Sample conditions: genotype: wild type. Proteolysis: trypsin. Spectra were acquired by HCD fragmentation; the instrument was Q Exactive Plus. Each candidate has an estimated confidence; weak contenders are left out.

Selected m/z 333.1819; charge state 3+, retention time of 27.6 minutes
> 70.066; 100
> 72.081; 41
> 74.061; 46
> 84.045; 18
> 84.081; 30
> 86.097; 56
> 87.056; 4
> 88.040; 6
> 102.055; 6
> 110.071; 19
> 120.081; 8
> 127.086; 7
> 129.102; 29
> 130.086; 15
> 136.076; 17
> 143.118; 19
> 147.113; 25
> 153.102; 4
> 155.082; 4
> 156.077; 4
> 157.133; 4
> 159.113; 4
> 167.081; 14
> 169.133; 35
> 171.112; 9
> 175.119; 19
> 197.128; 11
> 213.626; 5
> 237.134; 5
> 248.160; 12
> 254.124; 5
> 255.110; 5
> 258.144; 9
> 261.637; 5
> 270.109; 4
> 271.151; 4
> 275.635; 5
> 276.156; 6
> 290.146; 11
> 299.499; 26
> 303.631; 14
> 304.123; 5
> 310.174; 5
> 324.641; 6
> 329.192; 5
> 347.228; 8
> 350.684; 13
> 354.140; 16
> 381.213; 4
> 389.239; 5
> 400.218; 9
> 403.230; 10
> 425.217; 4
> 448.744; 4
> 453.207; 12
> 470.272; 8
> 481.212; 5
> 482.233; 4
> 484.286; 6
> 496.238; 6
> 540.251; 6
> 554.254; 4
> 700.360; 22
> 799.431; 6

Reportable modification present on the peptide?
None to report.

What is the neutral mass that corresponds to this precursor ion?
Result 996.524 Da; calc: (m/z − 1.00728) × 3.

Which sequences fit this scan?
TPVSEHVTK - 99%

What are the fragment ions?
70.066 imm(P), 72.081 imm(V), 74.061 y1^2, 84.045 imm(E-H2O), 84.081 imm(K-NH3), 102.055 imm(E), 110.071 imm(H), 129.102 y1-H2O, 130.086 y1-NH3, 147.113 y1, 169.133 int. PV-CO, 171.112 a2, 197.128 int. PV, 237.134 int. HV, 248.160 y2, 299.499 y8^3, 347.228 y3, 350.684 y6^2, 354.140 int. SEH, 400.218 y7^2, 448.744 y8^2, 453.207 int. VSEH, 484.286 y4, 496.238 b5-H2O, 700.360 y6, 799.431 y7